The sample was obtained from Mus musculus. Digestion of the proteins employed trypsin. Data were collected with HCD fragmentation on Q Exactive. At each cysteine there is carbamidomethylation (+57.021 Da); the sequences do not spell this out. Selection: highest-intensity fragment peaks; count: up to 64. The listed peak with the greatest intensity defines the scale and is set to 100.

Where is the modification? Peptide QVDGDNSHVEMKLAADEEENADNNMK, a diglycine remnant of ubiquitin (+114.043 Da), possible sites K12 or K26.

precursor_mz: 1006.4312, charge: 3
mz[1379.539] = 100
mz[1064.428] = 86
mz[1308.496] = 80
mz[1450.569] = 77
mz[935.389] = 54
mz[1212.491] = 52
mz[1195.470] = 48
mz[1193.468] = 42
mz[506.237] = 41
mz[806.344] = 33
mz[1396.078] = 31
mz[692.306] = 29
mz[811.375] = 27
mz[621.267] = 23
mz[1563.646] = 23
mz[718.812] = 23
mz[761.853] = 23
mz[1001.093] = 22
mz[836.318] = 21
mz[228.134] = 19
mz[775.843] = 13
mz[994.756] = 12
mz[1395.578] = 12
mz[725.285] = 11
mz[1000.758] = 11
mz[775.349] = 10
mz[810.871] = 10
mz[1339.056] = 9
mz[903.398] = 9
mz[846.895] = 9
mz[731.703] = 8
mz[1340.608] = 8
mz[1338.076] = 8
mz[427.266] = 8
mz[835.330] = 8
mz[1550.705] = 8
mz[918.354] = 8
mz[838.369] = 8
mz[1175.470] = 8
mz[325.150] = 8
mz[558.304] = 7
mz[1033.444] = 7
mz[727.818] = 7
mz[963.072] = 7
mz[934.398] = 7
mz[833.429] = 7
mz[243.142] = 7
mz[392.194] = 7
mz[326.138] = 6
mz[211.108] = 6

Placement on K12 fits y(11) at 1308.496, y(12) at 1379.539 and y(13) at 1450.569; placement on K26 does not. Answer: K12 (QVDGDNSHVEMK[GG]LAADEEENADNNMK).

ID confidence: firm
Labelled peaks:
  392.194 y(3)
  506.237 y(4)
  621.267 y(5)
  692.306 y(6)
  806.344 y(7)
  935.389 y(8)
  1064.428 y(9)
  1193.468 y(10)
  1308.496 y(11)
  1379.539 y(12)
  1450.569 y(13)
  1563.646 y(14)
  903.398 y(15)++
  1033.444 y(17)++
  1338.076 y(23)++
  1395.578 y(24)++
  228.134 b(2)
  1212.491 b(11)
  727.818 b(12)++
  918.354 y(8)-NH3
  1175.470 y(10)-H2O
  211.108 b(2)-NH3
  325.150 b(3)-H2O
  326.138 b(3)-NH3
  835.330 b(8)-H2O
  836.318 b(8)-NH3
  934.398 b(9)-H2O
  1195.470 b(11)-NH3
  718.812 b(12)-H2O++
  775.349 b(13)-H2O++
  775.843 b(13)-NH3++
  810.871 b(14)-H2O++
  1000.758 precursor-NH3+++
  427.266 internal-K[GG]LA
  558.304 internal-MK[GG]LA
  1001.093 precursor-NH3+++ 13C
  1396.078 y(24)++ 13C